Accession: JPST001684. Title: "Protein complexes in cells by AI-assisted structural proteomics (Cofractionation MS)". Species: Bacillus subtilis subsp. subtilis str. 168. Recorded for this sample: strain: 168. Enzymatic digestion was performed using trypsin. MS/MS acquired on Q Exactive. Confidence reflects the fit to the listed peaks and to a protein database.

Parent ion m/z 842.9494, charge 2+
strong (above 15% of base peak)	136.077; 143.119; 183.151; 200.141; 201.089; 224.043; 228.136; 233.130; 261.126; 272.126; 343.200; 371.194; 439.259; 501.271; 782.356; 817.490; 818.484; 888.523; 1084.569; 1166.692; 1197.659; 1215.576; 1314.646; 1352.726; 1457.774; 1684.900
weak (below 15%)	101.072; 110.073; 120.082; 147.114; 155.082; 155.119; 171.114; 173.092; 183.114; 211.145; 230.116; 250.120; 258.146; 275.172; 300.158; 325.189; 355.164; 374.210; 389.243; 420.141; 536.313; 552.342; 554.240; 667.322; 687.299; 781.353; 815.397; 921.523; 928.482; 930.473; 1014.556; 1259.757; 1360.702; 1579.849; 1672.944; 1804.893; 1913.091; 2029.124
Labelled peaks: y3 420.141; y6 687.299; y7 815.397; y8 928.482; y10 1084.569; y11 1197.659; y12 1360.702; y13 1457.774; b2 228.136; b3 325.189; b11 1166.692; b14 1579.849; a2 200.141; precursor 1684.900; int(LPY) 374.210; Imm-Y 136.077
Potential peptides:
- NLPYIGVLKPAVYES plus a sodium ion in place of a proton (+21.982 Da), site not determined - 90%
Observed mass: 1683.884 Da